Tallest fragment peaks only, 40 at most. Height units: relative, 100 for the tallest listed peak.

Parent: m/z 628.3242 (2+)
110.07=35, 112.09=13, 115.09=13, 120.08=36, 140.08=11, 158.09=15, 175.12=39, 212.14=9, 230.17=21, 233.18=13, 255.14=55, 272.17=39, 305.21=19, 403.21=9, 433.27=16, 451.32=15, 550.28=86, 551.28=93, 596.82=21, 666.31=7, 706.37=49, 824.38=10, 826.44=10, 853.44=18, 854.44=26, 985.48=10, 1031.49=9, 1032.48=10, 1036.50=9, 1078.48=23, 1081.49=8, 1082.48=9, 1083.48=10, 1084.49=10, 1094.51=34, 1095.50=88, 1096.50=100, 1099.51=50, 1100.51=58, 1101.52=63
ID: (tmtpro)-QSADFMPR
Assignment confidence: near certain
Alternative assignments: none
Modifications: a TMTpro tag on the N-terminus
Molecular formula: C48[13C]7H87N13[15N]2O16S
Theoretical neutral mass: 1254.6351 Da
Precursor mass error: -1.0 ppm
Share of listed intensity explained: 34%
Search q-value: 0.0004
Protein: Atypical kinase COQ8B, mitochondrial (COQ8B, Q96D53)
Location: 181-188
Residues whose order the peaks leave open: S2-D4
What each peak is: immonium R-NH3 at 112.09 | immonium F at 120.08 | y1-NH3 at 158.09 | y1 at 175.12 | y2-NH3 at 255.14 | y2 at 272.17 | intact tag at 305.21 | y3 at 403.21 | b1 at 433.27 | y4 at 550.28 | b4 at 706.37 | b5 at 853.44

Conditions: organism=Homo sapiens. Sample conditions: material: cells. Proteins were digested with trypsin. Fragmentation method: HCD.